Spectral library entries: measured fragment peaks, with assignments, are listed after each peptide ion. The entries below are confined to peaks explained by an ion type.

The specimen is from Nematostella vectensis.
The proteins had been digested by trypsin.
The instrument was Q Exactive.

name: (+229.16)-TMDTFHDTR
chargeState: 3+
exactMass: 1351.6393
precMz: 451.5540
msms:
  104.053: 0.043  # immonium M
  110.071: 0.760  # immonium H
  112.087: 0.041  # immonium R-17
  120.081: 1.000  # immonium F
  158.092: 0.044  # y1-17
  175.118: 0.159  # y1
  189.086: 0.019  # DT-28 internal
  199.071: 0.012  # DT-18 internal
  217.081: 0.017  # DT internal
  221.128: 0.069  # TF-28 internal
  230.169: 0.162  # whole tag
  249.122: 0.018  # TF internal
  253.092: 0.140  # HD internal
  258.155: 0.019  # y2-18
  259.139: 0.043  # y2-17
  276.166: 0.938  # y2
  285.133: 0.044  # FH internal
  303.222: 0.023  # a1
  331.217: 0.115  # b1
  354.139: 0.012  # HDT internal
  391.192: 0.214  # y3
  400.160: 0.018  # FHD internal
  434.262: 0.055  # a2
  462.257: 0.119  # b2
  510.240: 0.019  # y4-18
  528.251: 0.614  # y4
  577.283: 0.626  # b3
  650.336: 0.060  # a4
  660.320: 0.071  # b4-18
  675.318: 0.098  # y5
  678.330: 0.234  # b4
  776.365: 0.037  # y6
  797.403: 0.070  # a5
  807.388: 0.022  # b5-18
  825.398: 0.074  # b5
  891.392: 0.018  # y7
  1077.486: 0.021  # b7
Confidence in the match: 99%

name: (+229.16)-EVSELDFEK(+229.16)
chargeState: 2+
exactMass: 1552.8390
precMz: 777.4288
msms:
  102.055: 0.029  # immonium E
  120.081: 0.084  # immonium F
  217.082: 0.021  # SE internal
  230.170: 1.000  # whole tag
  331.217: 0.188  # a1
  359.212: 0.558  # b1
  376.275: 0.473  # y1
  430.285: 0.123  # a2
  458.280: 0.231  # b2
  505.317: 0.134  # y2
  517.316: 0.026  # a3
  545.312: 0.133  # b3
  646.361: 0.090  # a4
  652.385: 0.546  # y3
  656.345: 0.037  # b4-18
  674.355: 0.280  # b4
  767.411: 0.161  # y4
  787.438: 0.135  # b5
  880.494: 0.150  # y5
  884.452: 0.032  # b6-18
  902.465: 0.540  # b6
  1009.542: 0.089  # y6
  1049.536: 0.100  # b7
  1096.571: 0.258  # y7
  1150.576: 0.025  # a8
  1178.576: 0.166  # b8
  1195.637: 0.200  # y8
Confidence in the match: 99%